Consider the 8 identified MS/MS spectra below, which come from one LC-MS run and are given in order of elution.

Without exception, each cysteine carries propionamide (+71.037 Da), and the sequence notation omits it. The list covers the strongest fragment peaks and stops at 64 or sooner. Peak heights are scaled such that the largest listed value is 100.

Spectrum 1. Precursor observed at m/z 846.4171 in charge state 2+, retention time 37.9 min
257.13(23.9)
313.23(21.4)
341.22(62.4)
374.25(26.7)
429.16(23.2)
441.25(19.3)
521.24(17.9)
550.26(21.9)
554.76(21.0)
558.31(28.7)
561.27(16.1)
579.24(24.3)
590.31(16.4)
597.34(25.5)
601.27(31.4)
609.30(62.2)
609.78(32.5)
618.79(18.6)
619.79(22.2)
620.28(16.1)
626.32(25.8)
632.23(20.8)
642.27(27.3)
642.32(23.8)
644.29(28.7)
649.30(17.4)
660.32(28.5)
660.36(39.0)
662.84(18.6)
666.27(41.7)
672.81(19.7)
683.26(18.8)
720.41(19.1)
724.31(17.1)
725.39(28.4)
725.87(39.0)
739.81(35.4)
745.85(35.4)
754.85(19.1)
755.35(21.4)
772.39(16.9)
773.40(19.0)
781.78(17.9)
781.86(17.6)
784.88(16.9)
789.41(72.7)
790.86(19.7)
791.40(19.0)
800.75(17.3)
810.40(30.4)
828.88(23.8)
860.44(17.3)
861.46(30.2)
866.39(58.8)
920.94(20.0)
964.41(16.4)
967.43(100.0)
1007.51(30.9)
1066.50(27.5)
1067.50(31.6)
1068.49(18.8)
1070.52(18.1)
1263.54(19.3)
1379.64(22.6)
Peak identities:
y4	579.24
y5	666.27
y7	866.39
y8	967.43
y9	1066.50
y12	1379.64
b4	441.25
b6	626.32
b7	725.39
y13-NH3²⁺	745.85
b6-NH3	609.30
y9 isotope	1067.50
Ranked matches:
#1 LAQQNAVTSLSEECK	firm, 99%
Modified residues: only the fixed ones
Precursor mass error: +0.0 ppm
Bonds covered: 7 of 14
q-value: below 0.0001
Protein: Protein-tyrosine kinase 2-beta (PTK2B, Q14289)
Taxon: Homo sapiens

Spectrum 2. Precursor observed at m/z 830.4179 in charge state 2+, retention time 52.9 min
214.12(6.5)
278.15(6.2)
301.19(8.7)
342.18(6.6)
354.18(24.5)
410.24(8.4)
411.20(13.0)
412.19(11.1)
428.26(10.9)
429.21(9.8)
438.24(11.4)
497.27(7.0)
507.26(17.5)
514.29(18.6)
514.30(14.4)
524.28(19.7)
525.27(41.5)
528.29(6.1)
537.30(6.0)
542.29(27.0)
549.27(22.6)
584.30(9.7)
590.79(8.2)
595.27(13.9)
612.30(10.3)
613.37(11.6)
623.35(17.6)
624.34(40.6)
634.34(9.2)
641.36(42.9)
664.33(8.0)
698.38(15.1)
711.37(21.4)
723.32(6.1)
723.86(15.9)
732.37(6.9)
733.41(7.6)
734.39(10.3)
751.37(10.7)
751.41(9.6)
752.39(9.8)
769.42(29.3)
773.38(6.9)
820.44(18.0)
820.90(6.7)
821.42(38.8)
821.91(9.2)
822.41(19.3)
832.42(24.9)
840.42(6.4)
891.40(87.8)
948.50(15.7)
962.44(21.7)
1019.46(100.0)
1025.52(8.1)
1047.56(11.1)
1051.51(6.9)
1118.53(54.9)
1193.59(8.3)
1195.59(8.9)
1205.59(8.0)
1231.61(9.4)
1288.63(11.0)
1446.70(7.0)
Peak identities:
y2	278.15
y5	549.27
y6	723.32
y8	891.40
y9	962.44
y10	1019.46
y11	1118.53
y12	1231.61
y13	1288.63
y15	1446.70
y15²⁺	723.86
y16²⁺	773.38
b5	429.21
b6	542.29
b7	641.36
b8	698.38
b9	769.42
b4-H2O	354.18
b5-H2O	411.20
b5-NH3	412.19
b6-H2O	524.28
b6-NH3	525.27
b7-H2O	623.35
b7-NH3	624.34
b9-H2O	751.41
b9-NH3	752.39
a6	514.30
a7	613.37
precursor-H2O²⁺	821.42
precursor-NH3²⁺	821.91
Ranked matches:
#1 NVGTGLVGAPACGDVMK	firm, 99%
Modified residues: only the fixed ones
Precursor mass error: +5.6 ppm
Bonds covered: 11 of 16
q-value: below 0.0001
Protein: Iron-sulfur cluster assembly enzyme ISCU (ISCU, Q9H1K1)
Taxon: Homo sapiens

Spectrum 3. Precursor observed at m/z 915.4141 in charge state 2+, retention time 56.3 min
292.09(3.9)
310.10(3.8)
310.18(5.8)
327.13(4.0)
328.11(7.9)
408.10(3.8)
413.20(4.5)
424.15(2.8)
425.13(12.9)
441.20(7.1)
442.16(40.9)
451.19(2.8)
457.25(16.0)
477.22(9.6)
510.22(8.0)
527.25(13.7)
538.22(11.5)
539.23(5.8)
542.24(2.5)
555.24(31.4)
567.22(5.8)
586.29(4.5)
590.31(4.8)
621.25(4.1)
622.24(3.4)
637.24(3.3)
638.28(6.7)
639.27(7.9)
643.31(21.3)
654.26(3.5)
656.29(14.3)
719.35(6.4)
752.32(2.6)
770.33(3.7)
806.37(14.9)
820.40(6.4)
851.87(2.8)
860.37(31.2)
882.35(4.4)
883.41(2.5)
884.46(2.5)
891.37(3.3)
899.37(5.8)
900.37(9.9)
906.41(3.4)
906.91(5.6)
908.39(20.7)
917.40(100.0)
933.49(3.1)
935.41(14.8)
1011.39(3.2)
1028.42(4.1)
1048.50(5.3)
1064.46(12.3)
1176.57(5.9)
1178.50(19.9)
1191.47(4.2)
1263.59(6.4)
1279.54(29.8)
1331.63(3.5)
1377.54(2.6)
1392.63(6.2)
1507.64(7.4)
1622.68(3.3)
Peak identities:
y3	477.22
y4	590.31
y5	719.35
y6	820.40
y7	933.49
y8	1048.50
y10	1176.57
y11	1263.59
b5	567.22
b6	654.26
a5	539.23
precursor-CH4SO²⁺	883.41
precursor-H2O²⁺	906.41
precursor-H2O²⁺ isotope	906.91
Ranked matches:
#1 M(ox)TNGFSGADLTEICQR	good, 90%
Modified residues: oxidation on M1
Precursor mass error: +2.9 ppm
Bonds covered: 8 of 15
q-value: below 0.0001
Protein: Transitional endoplasmic reticulum ATPase (VCP, P55072)
Taxon: Homo sapiens

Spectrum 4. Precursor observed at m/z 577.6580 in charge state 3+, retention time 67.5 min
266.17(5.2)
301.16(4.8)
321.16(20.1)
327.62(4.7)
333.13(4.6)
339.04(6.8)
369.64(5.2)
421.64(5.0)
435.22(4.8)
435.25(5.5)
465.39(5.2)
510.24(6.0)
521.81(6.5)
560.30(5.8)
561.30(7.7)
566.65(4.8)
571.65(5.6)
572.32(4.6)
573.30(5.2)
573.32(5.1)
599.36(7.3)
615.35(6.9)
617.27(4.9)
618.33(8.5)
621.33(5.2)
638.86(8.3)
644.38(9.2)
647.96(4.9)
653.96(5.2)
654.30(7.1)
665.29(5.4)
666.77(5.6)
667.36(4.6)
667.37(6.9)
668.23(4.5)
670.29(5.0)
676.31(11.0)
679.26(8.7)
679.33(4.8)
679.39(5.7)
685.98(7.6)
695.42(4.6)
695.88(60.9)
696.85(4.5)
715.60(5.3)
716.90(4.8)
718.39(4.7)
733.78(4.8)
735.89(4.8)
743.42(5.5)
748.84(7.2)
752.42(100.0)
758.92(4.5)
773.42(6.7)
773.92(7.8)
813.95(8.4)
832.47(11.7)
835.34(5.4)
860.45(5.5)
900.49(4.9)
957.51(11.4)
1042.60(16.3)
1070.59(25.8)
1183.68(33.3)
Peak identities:
y2	321.16
y5	644.38
y6	773.42
y10²⁺	638.86
y11²⁺	667.37
y12²⁺	695.88
y13²⁺	752.42
y13-H2O²⁺	743.42
precursor-H2O³⁺	571.65
Ranked matches:
#1 NILGGTVFREPIICK	firm, 99%
Modified residues: only the fixed ones
Precursor mass error: -1.6 ppm
Bonds covered: 7 of 14
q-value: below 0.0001
Protein: Isocitrate dehydrogenase [NADP], mitochondrial (IDH2, P48735)
Taxon: Homo sapiens

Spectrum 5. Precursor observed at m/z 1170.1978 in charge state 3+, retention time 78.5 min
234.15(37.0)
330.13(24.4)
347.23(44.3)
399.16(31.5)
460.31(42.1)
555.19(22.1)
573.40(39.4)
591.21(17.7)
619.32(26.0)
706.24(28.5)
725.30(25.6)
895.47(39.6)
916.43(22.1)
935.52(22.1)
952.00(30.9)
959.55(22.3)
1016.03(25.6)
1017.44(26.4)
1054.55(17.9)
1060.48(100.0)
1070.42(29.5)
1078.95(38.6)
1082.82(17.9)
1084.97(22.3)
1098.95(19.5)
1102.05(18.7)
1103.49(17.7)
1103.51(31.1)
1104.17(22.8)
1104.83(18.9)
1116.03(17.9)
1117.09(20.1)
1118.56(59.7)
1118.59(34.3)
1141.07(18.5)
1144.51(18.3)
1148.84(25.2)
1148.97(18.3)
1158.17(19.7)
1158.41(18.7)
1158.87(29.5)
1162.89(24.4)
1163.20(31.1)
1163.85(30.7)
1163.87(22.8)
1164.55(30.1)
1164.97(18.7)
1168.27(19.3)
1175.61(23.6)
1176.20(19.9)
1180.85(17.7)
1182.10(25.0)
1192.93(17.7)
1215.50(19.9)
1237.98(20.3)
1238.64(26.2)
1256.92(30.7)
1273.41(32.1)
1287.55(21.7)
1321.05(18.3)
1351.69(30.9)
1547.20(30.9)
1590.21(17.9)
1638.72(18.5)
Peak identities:
y3	347.23
y4	460.31
y5	573.40
y9	935.52
y13²⁺	619.32
y15	1351.69
y19²⁺	895.47
y20²⁺	952.00
y21²⁺	1016.03
y24²⁺	1182.10
y25²⁺	1238.64
b21²⁺	1215.50
b23²⁺	1287.55
b18-H2O²⁺	1098.95
precursor-NH3³⁺	1164.55
Ranked matches:
#1 ECEHCDCLQGFQLTHSLGGGTGSGM(ox)GTLLISK	good, 90%
Modified residues: oxidation on M25
Precursor mass error: -5.0 ppm
Bonds covered: 12 of 31
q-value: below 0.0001
Protein: Tubulin beta-6 chain (TUBB6, Q9BUF5)
Taxon: Homo sapiens

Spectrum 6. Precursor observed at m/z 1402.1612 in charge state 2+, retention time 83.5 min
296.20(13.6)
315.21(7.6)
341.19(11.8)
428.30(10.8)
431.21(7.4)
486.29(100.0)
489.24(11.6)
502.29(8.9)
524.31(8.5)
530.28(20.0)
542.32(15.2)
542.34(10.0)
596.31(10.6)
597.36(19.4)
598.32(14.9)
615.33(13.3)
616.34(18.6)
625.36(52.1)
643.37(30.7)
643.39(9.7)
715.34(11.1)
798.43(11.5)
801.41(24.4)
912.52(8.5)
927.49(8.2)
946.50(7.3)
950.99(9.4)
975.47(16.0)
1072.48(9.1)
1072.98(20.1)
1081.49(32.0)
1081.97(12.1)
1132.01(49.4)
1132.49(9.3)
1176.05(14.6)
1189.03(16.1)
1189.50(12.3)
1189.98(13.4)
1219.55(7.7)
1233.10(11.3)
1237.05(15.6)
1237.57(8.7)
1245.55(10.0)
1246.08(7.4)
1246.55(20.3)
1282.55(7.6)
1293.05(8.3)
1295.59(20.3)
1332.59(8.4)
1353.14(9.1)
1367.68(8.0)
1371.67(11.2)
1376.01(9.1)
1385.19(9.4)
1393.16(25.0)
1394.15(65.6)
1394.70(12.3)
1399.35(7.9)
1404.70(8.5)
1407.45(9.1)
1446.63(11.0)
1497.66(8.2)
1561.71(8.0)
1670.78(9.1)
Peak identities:
y4	486.29
y5	615.33
y6	801.41
y7	975.47
y10	1332.59
y11	1446.63
y20²⁺	1189.03
y21²⁺	1245.55
b5	542.32
b6	643.37
y5-NH3	598.32
y8-NH3	1072.48
y21-NH3²⁺	1237.05
b3-H2O	296.20
b5-H2O	524.31
b6-H2O	625.36
precursor-H2O²⁺	1393.16
Ranked matches:
#1 LTVIDTPGFGDQINNENCWEPIEK	good, 90%
Modified residues: only the fixed ones
Precursor mass error: -3.3 ppm
Bonds covered: 10 of 23
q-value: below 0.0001
Protein: Neuronal-specific septin-3 (SEPTIN3, Q9UH03)
Taxon: Homo sapiens

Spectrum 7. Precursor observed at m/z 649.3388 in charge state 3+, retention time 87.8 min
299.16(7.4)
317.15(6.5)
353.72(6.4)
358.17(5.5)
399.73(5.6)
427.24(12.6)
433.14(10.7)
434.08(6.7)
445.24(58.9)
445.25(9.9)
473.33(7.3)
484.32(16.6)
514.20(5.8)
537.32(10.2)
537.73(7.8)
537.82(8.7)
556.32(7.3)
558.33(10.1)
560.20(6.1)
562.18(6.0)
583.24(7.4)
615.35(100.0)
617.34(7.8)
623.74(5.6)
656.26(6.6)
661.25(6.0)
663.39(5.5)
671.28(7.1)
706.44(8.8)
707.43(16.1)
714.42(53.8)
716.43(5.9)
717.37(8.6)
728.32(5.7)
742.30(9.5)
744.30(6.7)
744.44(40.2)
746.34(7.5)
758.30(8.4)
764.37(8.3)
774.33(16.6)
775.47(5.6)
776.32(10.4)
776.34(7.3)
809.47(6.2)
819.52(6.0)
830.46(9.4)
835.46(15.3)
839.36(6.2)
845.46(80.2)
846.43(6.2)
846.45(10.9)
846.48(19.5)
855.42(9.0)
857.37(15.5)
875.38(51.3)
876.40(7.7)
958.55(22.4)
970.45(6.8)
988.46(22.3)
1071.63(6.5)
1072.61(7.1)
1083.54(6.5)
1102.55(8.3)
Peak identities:
y5	445.24
y6	558.33
y7	615.35
y8	714.42
y9	845.46
y10	958.55
y11	1071.63
b6	776.32
b7	875.38
b8	988.46
y5-H2O	427.24
b6-H2O	758.30
b7-H2O	857.37
b8-H2O	970.45
b9-H2O	1083.54
internal EEC	433.14
internal EECE	562.18
Ranked matches:
#1 TIEECEVILMVGLPGSGK	good, 90%
Modified residues: only the fixed ones
Precursor mass error: +2.3 ppm
Bonds covered: 8 of 17
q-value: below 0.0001
Protein: Heterogeneous nuclear ribonucleoprotein U-like protein 2 (HNRNPUL2, Q1KMD3)
Taxon: Homo sapiens

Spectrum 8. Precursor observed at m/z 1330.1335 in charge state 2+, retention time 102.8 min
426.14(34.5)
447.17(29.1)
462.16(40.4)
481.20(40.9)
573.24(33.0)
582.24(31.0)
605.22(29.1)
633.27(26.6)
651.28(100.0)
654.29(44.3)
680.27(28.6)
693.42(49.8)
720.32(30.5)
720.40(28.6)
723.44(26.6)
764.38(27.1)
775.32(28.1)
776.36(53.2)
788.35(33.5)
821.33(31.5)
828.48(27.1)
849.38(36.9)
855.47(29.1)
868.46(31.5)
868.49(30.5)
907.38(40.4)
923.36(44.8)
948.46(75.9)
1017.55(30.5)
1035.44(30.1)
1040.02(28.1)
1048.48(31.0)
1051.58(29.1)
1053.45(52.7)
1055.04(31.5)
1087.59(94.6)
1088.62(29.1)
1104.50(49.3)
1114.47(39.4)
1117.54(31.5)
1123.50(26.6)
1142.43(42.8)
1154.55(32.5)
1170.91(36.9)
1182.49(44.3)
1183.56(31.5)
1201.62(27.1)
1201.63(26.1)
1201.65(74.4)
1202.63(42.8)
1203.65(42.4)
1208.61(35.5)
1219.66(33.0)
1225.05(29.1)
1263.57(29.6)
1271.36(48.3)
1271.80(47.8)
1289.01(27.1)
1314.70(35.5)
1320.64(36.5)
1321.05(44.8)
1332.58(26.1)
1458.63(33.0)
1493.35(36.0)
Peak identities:
y6	651.28
y7	764.38
y10	1087.59
y11	1201.63
y12	1314.70
b5	573.24
b6	720.32
b7	849.38
b9	1053.45
b10	1182.49
b12	1458.63
y6-H2O	633.27
b9-H2O	1035.44
Ranked matches:
#1 IDQSEFEGFEYINPLLLSTEESV	good, 90%
Modified residues: none
Precursor mass error: -2.4 ppm
Bonds covered: 10 of 22
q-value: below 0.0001
Protein: Protein kinase C zeta type (PRKCZ, Q05513)
Taxon: Homo sapiens

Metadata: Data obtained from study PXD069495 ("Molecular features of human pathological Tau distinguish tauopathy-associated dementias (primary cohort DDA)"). The sample is from Homo sapiens. Sample conditions: material: cerebral cortex; clinical group: chronic traumatic encephalopathy; extract: sarkosyl-insoluble fraction. Protease for the digest: trypsin. The spectra were recorded on timsTOF Pro.